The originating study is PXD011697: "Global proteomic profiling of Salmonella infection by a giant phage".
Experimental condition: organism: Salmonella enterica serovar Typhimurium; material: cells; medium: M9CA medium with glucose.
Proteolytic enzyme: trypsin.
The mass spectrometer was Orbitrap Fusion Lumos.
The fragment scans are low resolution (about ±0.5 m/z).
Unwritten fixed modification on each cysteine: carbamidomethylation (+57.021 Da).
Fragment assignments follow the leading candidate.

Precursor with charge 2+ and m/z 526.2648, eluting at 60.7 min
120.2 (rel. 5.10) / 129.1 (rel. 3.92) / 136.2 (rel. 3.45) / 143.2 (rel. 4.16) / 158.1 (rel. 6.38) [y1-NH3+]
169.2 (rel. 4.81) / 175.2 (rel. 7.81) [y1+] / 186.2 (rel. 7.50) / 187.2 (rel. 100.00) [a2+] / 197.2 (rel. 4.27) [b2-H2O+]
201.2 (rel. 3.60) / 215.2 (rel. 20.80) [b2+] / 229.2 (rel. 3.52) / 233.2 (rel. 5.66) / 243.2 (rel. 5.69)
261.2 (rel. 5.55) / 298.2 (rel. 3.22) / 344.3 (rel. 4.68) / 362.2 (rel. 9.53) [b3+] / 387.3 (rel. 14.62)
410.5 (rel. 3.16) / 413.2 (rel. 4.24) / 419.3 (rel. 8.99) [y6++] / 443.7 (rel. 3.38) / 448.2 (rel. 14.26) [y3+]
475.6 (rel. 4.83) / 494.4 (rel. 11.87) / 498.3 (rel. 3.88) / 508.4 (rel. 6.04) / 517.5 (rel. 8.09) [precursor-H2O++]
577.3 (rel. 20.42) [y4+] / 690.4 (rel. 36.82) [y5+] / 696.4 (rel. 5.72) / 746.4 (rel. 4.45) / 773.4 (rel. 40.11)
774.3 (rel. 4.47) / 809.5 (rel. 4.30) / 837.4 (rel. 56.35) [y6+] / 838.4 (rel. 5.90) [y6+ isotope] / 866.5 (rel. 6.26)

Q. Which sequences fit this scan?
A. {"TIM[Oxidation]LESWR": 0.99}

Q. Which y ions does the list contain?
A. y1, y3, y4, y5 and y6.

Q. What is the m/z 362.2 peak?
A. It is b3+ at m/z 362.2: the first 3 residues (TIM), charge 1+.

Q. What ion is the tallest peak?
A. m/z 187.2 is labelled a2+, which refers to the first 2 residues (TI), charge 1+, minus CO.